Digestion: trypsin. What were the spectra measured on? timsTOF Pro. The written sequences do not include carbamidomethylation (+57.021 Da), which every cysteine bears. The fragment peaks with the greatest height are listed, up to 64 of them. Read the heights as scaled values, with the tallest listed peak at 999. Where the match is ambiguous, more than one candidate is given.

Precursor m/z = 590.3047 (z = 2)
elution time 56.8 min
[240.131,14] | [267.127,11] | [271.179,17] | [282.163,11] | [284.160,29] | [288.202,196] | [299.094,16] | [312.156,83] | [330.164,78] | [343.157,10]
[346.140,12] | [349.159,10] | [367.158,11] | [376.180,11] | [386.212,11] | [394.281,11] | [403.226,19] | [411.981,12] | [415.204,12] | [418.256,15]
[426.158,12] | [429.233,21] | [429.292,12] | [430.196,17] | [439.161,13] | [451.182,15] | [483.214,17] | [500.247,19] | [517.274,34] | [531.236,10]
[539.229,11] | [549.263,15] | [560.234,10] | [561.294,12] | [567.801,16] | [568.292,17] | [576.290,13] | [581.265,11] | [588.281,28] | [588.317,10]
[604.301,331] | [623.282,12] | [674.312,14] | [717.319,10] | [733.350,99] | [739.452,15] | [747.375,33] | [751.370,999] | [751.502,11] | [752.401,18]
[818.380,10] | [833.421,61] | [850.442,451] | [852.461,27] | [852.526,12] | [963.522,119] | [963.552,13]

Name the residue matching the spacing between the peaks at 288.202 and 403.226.
The distance between the peaks is 115.024, which fits the residue mass of aspartate (D), 115.027.

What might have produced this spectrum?
#1 DTLVFSNDLR (0.99)

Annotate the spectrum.
y2 = 288.20 | y3 = 403.23 | y4 = 517.27 | y5 = 604.30 | y6 = 751.37 | y7 = 850.44 | y8 = 963.52 | b3 = 330.16 | b4 = 429.23 | y2-NH3 = 271.18 | y4-NH3 = 500.25 | y7-NH3 = 833.42 | b3-H2O = 312.16 | int NDL = 343.16

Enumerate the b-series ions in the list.
b3 and b4.